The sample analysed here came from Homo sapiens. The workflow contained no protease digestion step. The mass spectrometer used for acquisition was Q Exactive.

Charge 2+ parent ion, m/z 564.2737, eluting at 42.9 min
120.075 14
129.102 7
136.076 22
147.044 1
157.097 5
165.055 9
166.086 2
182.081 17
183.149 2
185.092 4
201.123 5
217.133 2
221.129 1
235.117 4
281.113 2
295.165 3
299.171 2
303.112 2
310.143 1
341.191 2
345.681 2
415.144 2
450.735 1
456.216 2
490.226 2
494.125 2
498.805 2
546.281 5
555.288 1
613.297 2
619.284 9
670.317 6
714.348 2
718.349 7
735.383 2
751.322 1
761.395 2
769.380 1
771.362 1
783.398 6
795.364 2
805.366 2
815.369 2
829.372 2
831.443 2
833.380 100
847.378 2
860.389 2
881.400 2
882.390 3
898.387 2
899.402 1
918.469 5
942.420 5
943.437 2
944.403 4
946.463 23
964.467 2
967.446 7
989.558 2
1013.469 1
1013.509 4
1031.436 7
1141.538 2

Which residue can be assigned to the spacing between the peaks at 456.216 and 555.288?
The residue mass of valine (V) is 99.068, which matches the gap of 99.072.

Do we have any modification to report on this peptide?
No, none to report.

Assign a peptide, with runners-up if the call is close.
- SPRDVYDYL [95%]

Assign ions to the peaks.
imm. Y at 136.08, a2+ at 157.10, b2+ at 185.09, y2+ at 295.17, b3+ at 341.19, b4+ at 456.22, b5+ at 555.29, b6+ at 718.35, b7-H2O+ at 815.37, b7+ at 833.38, y7+ at 943.44

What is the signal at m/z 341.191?
m/z: 341.191 | Ion: b3+ | Description: the first 3 residues (SPR), charge 1+

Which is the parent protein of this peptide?
Serine/threonine-protein phosphatase 4 regulatory subunit 1 (PPP4R1, Q8TF05), residues 774 to 782.

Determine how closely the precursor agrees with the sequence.
The m/z calculates to 564.2720, so the error is +3.0 ppm.